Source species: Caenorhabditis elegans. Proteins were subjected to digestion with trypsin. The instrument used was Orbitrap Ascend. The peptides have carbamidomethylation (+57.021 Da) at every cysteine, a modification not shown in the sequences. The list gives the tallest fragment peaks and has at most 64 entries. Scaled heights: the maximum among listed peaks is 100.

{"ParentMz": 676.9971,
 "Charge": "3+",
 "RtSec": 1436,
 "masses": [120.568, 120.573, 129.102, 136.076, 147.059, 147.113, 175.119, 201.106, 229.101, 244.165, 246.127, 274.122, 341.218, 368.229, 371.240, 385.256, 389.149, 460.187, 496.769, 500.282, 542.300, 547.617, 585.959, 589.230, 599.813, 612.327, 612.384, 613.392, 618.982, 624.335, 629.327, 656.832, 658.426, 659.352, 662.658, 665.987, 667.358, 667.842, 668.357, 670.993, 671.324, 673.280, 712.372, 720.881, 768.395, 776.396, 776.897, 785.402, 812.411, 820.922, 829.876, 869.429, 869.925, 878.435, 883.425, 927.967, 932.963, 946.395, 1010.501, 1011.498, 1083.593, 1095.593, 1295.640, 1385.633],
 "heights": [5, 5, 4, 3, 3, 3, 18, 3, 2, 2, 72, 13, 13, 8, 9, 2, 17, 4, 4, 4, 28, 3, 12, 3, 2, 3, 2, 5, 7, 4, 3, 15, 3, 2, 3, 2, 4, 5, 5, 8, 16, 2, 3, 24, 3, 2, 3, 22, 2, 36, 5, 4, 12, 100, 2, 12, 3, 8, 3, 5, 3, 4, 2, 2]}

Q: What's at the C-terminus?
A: It is arginine (R).

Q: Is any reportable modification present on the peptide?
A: Yes. Modification(s): carbamylation on the N-terminus.

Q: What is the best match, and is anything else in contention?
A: (+43.01)-MVDAEKNDANIREEPVR (85%) / other (15%)

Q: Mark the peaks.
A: 175.119 -> y1+, 371.240 -> y3+, 500.282 -> y4+, 629.327 -> y5+, 1083.593 -> y9+, 542.300 -> y9++, 599.813 -> y10++, 656.832 -> y11++, 720.881 -> y12++, 785.402 -> y13++, 820.922 -> y14++, 547.617 -> y14+++, 878.435 -> y15++, 585.959 -> y15+++, 927.967 -> y16++, 618.982 -> y16+++, 274.122 -> b2+, 389.149 -> b3+, 460.187 -> b4+, 589.230 -> b5+, 946.395 -> b8+, 829.876 -> b14++, 768.395 -> y6-NH3+, 1295.640 -> y11-NH3+, 712.372 -> y12-NH3++, 776.396 -> y13-H2O++, 812.411 -> y14-NH3++, 869.429 -> y15-H2O++, 869.925 -> y15-NH3++, 147.059 -> a1+, 246.127 -> a2+, 670.993 -> prec-H2O+++, 671.324 -> prec-NH3+++, 776.897 -> y13-H2O++ M+1